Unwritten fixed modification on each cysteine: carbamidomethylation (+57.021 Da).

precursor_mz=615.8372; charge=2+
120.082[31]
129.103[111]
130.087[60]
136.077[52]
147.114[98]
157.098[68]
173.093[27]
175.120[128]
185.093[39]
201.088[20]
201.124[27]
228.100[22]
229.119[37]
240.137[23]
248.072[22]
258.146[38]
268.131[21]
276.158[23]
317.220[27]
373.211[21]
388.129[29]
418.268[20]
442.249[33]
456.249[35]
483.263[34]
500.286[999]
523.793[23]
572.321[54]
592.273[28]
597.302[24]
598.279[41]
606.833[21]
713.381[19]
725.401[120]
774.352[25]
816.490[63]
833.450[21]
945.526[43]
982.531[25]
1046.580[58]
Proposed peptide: SPTEGLKELEK
Conf.: 0.99
Modified residues: none; Explained intensity: 28%; Observed mass: 1229.660 Da
Ion assignments:
120.082[31] <none>
129.103[111] <y1-18>
130.087[60] <y1-17>
136.077[52] <none>
147.114[98] <y1>
157.098[68] <a2>
173.093[27] <none>
175.120[128] <none>
185.093[39] <b2>
201.088[20] <none>
201.124[27] <none>
228.100[22] <none>
229.119[37] <none>
240.137[23] <none>
248.072[22] <none>
258.146[38] <a3>
268.131[21] <b3-18>
276.158[23] <y2>
317.220[27] <none>
373.211[21] <none>
388.129[29] <none>
418.268[20] <none>
442.249[33] <none>
456.249[35] <none>
483.263[34] <none>
500.286[999] <none>
523.793[23] <y9^2>
572.321[54] <y10^2>
592.273[28] <none>
597.302[24] <none>
598.279[41] <none>
606.833[21] <parent-18^2>
713.381[19] <b7>
725.401[120] <none>
774.352[25] <none>
816.490[63] <y7>
833.450[21] <none>
945.526[43] <y8>
982.531[25] <none>
1046.580[58] <y9>

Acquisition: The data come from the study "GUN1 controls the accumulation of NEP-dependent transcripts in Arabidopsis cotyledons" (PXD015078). Sample from Arabidopsis thaliana. Sample details: strain: Col-0; genotype: wild type; material: seedlings (cotyledons); treatment: lincomycin; time: 6 days after sowing; extract: soluble protein fraction. Proteolysis: trypsin. Acquired on Q Exactive.